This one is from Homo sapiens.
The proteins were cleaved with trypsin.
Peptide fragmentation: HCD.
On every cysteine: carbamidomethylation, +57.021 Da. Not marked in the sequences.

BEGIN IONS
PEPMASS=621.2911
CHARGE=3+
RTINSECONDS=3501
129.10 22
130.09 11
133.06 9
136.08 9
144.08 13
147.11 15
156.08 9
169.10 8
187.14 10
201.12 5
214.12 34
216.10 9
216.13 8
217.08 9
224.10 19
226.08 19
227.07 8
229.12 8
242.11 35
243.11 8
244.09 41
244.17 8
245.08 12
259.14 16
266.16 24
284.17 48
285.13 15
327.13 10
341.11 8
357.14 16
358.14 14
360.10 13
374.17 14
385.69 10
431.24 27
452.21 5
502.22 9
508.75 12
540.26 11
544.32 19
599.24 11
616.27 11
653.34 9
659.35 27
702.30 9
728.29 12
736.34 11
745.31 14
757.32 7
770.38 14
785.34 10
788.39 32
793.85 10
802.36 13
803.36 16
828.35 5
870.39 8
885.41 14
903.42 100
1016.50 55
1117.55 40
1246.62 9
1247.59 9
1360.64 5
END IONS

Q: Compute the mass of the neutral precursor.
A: 1860.851 Da, found by subtracting 1.00728 from the m/z and multiplying the difference by 3.

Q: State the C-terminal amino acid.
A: It is lysine (K).

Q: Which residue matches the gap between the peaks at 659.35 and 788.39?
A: They sit 129.04 apart, and that matches glutamate (E) (residue mass 129.04).

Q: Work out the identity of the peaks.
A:
- 147.11: y1 +K
- 284.17: y2 +H
- 431.24: y3 +F
- 544.32: y4 +L
- 659.35: y5 +D
- 788.39: y6 +E
- 903.42: y7 +D
- 452.21: y7²⁺
- 1016.50: y8 +L
- 508.75: y8²⁺
- 1117.55: y9 +T
- 1360.64: y11 +NE
- 802.36: y13²⁺ +DQ
- 259.14: b2 +[Carbamyl]-SK
- 374.17: b3 +D
- 502.22: b4 +Q
- 616.27: b5 +N
- 745.31: b6 +E
- 129.10: y1-H2O
- 130.09: y1-NH3
- 266.16: y2-H2O
- 770.38: y6-H2O
- 385.69: y6-H2O²⁺
- 885.41: y7-H2O
- 736.34: y12-NH3²⁺
- 793.85: y13-NH3²⁺
- 242.11: b2-NH3
- 357.14: b3-NH3
- 599.24: b5-NH3
- 728.29: b6-NH3
- 828.35: b7-H2O
- 201.12: internal LD-CO
- 216.10: internal DQ-CO
- 217.08: internal DE-CO
- 227.07: internal DE-H2O
- 229.12: internal LD
- 243.11: internal QN
- 244.09: internal DQ
- 245.08: internal DE
- 285.13: internal FH
- 358.14: internal DQN
- 360.10: internal DED

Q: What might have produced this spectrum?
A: [Carbamyl]-SKDQNETLDEDLFHK
Confidence: almost certain, 99%

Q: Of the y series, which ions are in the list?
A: y1, y2, y3, y4, y5, y6, y7, y8, y9, y11 and y13.

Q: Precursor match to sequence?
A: Compared with the calculated m/z (621.2903), the error amounts to +1.3 ppm.

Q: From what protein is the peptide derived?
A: Fermitin family homolog 1 (FERMT1, Q9BQL6), residues 657 to 671.

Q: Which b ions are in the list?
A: b2, b3, b4, b5 and b6.